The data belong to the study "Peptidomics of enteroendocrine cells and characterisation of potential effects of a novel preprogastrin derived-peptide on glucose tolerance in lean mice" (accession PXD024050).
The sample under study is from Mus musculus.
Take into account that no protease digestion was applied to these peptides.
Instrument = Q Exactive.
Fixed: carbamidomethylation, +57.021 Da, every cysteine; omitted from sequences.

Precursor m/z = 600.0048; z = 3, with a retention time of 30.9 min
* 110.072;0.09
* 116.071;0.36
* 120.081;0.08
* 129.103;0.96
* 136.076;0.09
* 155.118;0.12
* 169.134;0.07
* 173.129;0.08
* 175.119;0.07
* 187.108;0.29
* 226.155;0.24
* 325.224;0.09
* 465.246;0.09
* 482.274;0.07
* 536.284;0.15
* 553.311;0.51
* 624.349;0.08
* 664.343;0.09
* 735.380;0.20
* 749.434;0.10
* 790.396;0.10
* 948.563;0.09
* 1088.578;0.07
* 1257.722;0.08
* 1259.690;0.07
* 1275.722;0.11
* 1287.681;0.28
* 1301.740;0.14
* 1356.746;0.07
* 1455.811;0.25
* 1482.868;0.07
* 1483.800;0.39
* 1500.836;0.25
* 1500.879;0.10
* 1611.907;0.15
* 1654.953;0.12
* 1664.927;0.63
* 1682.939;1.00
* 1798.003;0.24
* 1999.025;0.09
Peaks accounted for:
116.071: y1
187.108: y2
465.246: b5
536.284: b6
664.343: b7
735.380: b8
1088.578: b12
1287.681: b14
1483.800: b16
1611.907: b17
1682.939: b18
1664.927: b18-H2O
1259.690: a14
1455.811: a16
1798.003: parent
226.155: int. PK
325.224: int. PVK
482.274: int. PKGAQ
553.311: int. PKGAQA
Top hit: [Gln->pyro-Glu]-QAPKGAQAPKGAQAPVKAP (confident, 99%)
PTMs: cyclisation to pyroglutamate on the N-terminus
Chemical formula: C80H132N24O23
Calculated monoisotopic mass: 1796.9897 Da
Intensity explained: 64%
Cleavages seen: 9 of 18
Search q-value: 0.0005
Residues the ladder does not order: Q1-G5, P9-A12, Q13-A14, P15-V16